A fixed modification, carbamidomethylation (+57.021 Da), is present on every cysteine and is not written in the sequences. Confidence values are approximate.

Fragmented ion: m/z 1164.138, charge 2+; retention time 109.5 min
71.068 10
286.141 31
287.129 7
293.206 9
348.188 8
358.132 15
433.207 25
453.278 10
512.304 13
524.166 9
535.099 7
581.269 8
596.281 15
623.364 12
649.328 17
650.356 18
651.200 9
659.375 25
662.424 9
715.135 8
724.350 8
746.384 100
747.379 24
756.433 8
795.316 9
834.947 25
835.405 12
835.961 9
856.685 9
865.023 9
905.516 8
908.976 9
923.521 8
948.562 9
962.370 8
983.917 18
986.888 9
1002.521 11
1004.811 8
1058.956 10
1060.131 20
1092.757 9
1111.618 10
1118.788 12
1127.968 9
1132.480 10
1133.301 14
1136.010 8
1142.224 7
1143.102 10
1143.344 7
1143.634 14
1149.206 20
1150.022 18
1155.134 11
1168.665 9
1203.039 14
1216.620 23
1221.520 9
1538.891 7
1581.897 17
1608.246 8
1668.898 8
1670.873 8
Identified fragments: 348.19 [y4], 433.21 [int DGLF], 453.28 [int PIAK[Carbamyl]], 512.30 [b5], 649.33 [y7], 659.38 [b6], 746.38 [y8], 756.43 [b7], 834.95 [y18²⁺], 1155.13 [precursor-H2O²⁺], 1168.67 [b11], 1216.62 [y14], 1581.90 [b16], 1668.90 [y18]
Possible sequences:
* ILDGLFPIAK[Carbamyl]GGTAAIPGPFGSGK 40%

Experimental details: Organism(s): Haloferax mediterranei ATCC 33500. Protease used: trypsin. Fragmentation by CID.